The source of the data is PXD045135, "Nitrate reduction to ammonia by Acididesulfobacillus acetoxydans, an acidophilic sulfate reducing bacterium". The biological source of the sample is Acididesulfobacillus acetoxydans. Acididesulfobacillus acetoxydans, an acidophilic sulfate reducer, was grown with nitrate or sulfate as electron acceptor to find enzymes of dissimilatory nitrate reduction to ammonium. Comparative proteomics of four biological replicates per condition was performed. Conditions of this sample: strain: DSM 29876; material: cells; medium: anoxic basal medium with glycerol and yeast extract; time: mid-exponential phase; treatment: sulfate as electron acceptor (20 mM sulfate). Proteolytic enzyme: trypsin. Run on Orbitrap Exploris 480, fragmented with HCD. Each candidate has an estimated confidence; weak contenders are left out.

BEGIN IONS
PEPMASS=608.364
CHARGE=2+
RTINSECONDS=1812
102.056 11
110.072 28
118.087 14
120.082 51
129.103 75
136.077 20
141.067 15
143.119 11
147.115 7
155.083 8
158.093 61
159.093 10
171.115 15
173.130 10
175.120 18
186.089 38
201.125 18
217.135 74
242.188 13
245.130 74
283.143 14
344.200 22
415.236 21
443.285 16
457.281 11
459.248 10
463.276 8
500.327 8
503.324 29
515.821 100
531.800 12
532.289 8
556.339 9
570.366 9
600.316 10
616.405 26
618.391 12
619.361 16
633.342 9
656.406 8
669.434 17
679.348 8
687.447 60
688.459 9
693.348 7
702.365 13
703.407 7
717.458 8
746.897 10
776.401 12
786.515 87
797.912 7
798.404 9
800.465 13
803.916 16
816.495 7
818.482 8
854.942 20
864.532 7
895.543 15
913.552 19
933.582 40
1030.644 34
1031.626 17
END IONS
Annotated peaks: [(118.087, "y1"), (120.082, "F immonium"), (143.119, "int VA-CO"), (158.093, "a2"), (171.115, "int VA"), (173.130, "int SL-CO"), (186.089, "b2"), (201.125, "int SL"), (217.135, "int PF-CO"), (242.188, "int LK"), (245.130, "int PF"), (283.143, "b3"), (344.200, "int PFV"), (415.236, "int APFV"), (503.324, "y5"), (515.821, "y10 2+"), (600.316, "b6"), (616.405, "y6"), (669.434, "y7-H2O"), (687.447, "y7"), (786.515, "y8"), (933.582, "y9"), (1030.644, "y10")]
Peptide call: NAPFVALKGSLV (confidence 0.99)
Modified residues: none | Chemical formula: C57H94N14O15 | Theoretical neutral mass: 1214.7023 Da | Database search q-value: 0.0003 | Source protein: Glucose-1-phosphate adenylyltransferase (DEACI_0809, A0A8S0WHL3) | Neutral mass: 1214.713 Da | Stretches of unproven order: N1-A2, K8-L11